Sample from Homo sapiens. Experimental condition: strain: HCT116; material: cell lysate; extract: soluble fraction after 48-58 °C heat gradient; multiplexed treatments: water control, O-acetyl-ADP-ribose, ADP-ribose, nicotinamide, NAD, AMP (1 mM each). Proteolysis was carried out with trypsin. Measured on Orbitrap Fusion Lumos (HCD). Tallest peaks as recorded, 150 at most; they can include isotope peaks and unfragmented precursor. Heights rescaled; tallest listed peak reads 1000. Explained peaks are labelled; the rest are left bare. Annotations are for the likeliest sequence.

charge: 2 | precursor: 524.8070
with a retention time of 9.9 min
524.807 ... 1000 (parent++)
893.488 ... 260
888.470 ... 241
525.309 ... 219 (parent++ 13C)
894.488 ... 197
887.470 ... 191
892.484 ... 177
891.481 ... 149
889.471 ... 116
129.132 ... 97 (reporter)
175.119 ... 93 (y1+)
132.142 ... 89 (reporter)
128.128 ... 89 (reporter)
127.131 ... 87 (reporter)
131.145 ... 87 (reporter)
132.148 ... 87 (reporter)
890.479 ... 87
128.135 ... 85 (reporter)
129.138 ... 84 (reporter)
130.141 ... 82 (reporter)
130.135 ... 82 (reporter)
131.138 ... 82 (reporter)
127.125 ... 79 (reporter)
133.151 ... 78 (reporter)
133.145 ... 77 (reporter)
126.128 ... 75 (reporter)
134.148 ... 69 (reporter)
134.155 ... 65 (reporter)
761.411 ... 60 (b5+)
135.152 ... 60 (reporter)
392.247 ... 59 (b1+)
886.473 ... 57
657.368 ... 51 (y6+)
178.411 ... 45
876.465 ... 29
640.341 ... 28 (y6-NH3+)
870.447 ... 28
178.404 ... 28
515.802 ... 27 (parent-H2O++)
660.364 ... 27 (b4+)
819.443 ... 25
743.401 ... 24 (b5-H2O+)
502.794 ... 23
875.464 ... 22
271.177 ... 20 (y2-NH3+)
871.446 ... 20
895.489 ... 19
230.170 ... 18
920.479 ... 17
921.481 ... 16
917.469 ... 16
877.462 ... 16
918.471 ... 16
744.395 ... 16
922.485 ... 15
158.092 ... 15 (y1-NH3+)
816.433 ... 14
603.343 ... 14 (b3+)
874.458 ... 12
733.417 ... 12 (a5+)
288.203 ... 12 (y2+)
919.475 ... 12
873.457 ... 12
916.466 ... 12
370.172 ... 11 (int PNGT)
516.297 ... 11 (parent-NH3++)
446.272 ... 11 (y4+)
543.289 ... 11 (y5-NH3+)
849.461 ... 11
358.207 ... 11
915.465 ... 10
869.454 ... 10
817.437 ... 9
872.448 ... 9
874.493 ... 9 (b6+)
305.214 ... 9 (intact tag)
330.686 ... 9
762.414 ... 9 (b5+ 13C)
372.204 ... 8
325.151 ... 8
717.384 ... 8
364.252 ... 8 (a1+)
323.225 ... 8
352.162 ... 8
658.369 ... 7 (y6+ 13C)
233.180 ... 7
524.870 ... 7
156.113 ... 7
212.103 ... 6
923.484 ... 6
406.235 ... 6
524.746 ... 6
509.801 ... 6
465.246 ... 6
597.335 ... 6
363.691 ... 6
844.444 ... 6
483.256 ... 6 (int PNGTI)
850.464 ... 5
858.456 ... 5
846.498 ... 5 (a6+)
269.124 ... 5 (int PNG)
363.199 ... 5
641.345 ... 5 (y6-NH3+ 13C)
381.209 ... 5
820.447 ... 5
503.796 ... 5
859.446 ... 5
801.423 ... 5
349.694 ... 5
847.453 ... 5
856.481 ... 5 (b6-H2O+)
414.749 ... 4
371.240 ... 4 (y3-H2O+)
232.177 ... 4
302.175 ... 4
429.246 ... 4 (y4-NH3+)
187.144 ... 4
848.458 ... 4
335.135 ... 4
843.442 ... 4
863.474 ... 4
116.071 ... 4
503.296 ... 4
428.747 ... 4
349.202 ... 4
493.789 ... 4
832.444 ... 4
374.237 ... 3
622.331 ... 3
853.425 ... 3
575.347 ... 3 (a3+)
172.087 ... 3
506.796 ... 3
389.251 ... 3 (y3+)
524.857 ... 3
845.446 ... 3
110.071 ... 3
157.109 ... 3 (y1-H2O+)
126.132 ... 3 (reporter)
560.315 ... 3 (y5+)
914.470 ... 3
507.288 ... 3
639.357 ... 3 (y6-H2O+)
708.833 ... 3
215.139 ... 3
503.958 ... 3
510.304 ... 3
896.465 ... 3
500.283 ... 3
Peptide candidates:
#1 (+304.21)-SPNGTIR | almost certain
PTMs: a TMTpro tag on the N-terminus
Molecular formula: C38[13C]7H78N12[15N]2O14
Mass error: -0.3 ppm
Explained intensity: 59%
Bonds covered: 6 of 6
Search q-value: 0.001
Order not fixed by the main ion series: none